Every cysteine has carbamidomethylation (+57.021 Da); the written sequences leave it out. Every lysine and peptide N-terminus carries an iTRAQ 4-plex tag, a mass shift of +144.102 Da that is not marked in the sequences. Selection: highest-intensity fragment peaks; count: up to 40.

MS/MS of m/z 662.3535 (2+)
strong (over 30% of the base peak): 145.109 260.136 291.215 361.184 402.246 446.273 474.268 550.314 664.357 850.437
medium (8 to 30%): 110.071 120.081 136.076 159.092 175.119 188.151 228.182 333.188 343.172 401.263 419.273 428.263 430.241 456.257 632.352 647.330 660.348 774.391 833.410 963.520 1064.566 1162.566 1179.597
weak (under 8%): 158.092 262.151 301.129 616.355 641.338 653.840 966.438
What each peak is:
291.22  y1
850.44  y5
361.18  b2
664.36  y4
402.25  y2-17
474.27  b3
260.14  b1
550.31  y3
145.11  cleaved tag
446.27  a3
419.27  y2
774.39  b5
159.09  immonium W
647.33  y4-17
401.26  y2-18
1064.57  y7
333.19  a2
833.41  y5-17
660.35  b4
963.52  y6
632.35  a4
456.26  b3-18
343.17  b2-18
301.13  internal WN
653.84  prec-17^2+
Call: DTLWNMQK (99%)
Modified residues: only the fixed ones | Molecular formula: C53[13C]6H94N14[15N]2O16S | Precursor error: +2.1 ppm | Intensity explained: 77% | Bonds covered: 7 of 7 | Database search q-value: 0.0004 | Protein: L-lactate dehydrogenase C chain (Ldhc, P00342) | Measured neutral mass: 1322.692 Da | Specificity: one end was not made by the enzyme

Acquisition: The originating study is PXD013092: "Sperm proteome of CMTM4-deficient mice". The sample was obtained from Mus musculus. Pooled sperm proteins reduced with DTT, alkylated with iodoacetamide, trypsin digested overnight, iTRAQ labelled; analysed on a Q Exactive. Proteins were proteolysed with trypsin. Mass spectrometer: Q Exactive.